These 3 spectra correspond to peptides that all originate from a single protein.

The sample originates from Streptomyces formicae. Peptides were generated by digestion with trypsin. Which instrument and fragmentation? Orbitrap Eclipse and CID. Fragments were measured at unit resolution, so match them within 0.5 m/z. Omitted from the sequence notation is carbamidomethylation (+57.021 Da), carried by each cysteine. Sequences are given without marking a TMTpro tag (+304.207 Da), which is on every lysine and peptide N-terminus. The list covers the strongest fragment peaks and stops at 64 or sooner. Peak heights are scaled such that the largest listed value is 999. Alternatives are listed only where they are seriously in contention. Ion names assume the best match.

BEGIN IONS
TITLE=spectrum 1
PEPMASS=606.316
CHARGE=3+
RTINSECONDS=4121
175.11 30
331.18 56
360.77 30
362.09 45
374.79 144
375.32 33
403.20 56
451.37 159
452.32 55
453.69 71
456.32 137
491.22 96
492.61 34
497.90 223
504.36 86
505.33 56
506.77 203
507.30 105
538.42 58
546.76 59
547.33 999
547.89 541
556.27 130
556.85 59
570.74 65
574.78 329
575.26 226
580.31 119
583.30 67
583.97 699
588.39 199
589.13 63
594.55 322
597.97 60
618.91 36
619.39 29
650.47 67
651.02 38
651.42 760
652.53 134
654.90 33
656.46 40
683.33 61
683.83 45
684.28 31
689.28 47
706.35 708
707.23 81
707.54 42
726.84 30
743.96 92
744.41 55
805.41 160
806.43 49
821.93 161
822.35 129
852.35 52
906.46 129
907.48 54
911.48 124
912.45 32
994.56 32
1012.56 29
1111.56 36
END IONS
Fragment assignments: 547.33 [b8-H2O++] | 651.42 [b4] | 706.35 [y6] | 583.97 [y10++] | 574.78 [y10-H2O++] | 497.90 [b7-H2O++] | 506.77 [b7++] | 821.93 [b13++] | 805.41 [y7] | 374.79 [b5++] | 456.32 [b6++] | 652.53 [b4 M+1] | 556.27 [b8++] | 906.46 [y8] | 911.48 [b6] | 491.22 [y4] | 743.96 [b11++] | 504.36 [b3] | 707.23 [y6 M+1] | 453.69 [y8++] | 597.97 [b9-H2O++] | 331.18 [y3] | 403.20 [y7++] | 907.48 [y8 M+1] | 806.43 [y7 M+1] | 689.28 [y6-NH3] | 1111.56 [b8] | 654.90 [b10-H2O++] | 912.45 [b6 M+1] | 994.56 [b7-H2O] | 175.11 [y1] | 1012.56 [b7]
Peptide: AAGFPYTVTNCGVR - 0.99

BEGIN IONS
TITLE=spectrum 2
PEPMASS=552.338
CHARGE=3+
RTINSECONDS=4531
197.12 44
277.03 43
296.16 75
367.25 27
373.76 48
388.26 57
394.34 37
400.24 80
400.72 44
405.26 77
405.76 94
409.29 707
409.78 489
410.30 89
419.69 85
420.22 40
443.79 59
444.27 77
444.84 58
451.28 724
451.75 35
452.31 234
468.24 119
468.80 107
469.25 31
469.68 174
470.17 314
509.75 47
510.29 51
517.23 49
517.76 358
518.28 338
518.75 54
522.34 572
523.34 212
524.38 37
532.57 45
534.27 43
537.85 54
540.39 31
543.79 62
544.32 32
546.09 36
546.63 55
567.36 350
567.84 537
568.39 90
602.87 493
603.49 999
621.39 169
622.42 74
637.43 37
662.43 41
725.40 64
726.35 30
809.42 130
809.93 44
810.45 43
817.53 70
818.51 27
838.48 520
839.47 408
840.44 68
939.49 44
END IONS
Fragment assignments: 451.28 [y1] | 409.29 [y5++] | 522.34 [y2] | 838.48 [b5] | 602.87 [b9++] | 517.76 [b7++] | 567.36 [b8++] | 523.34 [y2 M+1] | 621.39 [y3] | 468.24 [b6++] | 419.69 [b5++] | 622.42 [y3 M+1] | 817.53 [y5] | 725.40 [b4] | 726.35 [b4 M+1] | 818.51 [y5 M+1]
Peptide: AYDALPVVAK - 0.99

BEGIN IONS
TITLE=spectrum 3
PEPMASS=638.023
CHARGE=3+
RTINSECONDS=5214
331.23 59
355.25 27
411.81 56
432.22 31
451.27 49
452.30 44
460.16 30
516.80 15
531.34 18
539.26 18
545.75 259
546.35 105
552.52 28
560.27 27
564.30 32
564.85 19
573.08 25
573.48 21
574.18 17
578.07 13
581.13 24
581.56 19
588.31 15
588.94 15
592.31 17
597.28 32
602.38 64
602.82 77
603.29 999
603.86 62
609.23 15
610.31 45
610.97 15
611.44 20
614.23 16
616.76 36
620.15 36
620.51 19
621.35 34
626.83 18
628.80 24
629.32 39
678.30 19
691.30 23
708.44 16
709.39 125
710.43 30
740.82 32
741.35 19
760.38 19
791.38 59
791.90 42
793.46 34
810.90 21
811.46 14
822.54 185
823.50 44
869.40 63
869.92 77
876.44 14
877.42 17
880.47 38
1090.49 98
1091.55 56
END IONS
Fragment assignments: 545.75 [y10++] | 822.54 [b5] | 709.39 [b4] | 1090.49 [y10] | 602.38 [y11++] | 331.23 [y3] | 1091.55 [y10 M+1] | 610.31 [b3] | 823.50 [b5 M+1] | 880.47 [y8] | 793.46 [y7] | 710.43 [b4 M+1]
Peptide: SFAVLPLSDM(ox)VTGVR - 0.99

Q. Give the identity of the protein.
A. ABC transporter (Iron.B12.siderophore.hemin), periplasmic substrate-binding component (KY5_3052c, A0A291Q8E2).

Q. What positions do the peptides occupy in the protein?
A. AAGFPYTVTNCGVR (38-51), AYDALPVVAK (98-107), SFAVLPLSDMVTGVR (297-311).

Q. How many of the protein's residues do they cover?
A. Out of 323 residues, 39; that is 12%.